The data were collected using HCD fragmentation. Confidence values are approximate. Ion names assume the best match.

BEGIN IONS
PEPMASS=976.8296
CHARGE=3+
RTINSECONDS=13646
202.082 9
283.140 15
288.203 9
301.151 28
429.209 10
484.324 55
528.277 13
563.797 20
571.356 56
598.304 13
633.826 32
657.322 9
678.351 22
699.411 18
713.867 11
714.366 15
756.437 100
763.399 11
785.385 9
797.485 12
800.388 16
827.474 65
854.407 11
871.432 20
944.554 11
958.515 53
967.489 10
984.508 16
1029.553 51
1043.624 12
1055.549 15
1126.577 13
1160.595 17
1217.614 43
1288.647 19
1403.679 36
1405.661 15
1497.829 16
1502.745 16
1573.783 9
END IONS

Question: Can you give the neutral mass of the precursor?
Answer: 2927.467 Da, calculated as (m/z − 1.00728) × 3.

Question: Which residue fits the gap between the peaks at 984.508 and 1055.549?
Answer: Gap: 71.041 | Match: alanine (A) | Residue mass: 71.037

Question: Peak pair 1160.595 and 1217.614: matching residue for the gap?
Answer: The separation is 57.019, consistent with glycine (G) at residue mass 57.021.

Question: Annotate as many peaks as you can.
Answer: 202.082 (b2), 283.140 (b3-H2O), 288.203 (y2), 301.151 (b3), 429.209 (b4), 484.324 (y4), 571.356 (y5), 699.411 (y6), 756.437 (y7), 800.388 (b8), 827.474 (y8), 854.407 (b9-NH3), 871.432 (b9), 958.515 (y9), 967.489 (b10-NH3), 984.508 (b10), 1029.553 (y10), 1055.549 (b11), 1126.577 (b12), 1160.595 (y11), 1217.614 (y12), 1288.647 (y13), 1403.679 (y14), 1502.745 (y15), 1573.783 (y16)

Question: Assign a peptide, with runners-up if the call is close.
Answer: NSVQSGNLALAASAAAVDAGMAMAGQSPVLR
Estimated probability: 0.99

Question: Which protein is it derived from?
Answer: Polypyrimidine tract-binding protein 1 (PTBP1, P26599), residues 155 to 185.

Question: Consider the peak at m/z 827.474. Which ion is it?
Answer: The identity of the m/z 827.474 peak is y8: the last 8 residues (AGQSPVLR), charge 1+.

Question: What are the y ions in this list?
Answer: y2, y4, y5, y6, y7, y8, y9, y10, y11, y12, y13, y14, y15 and y16.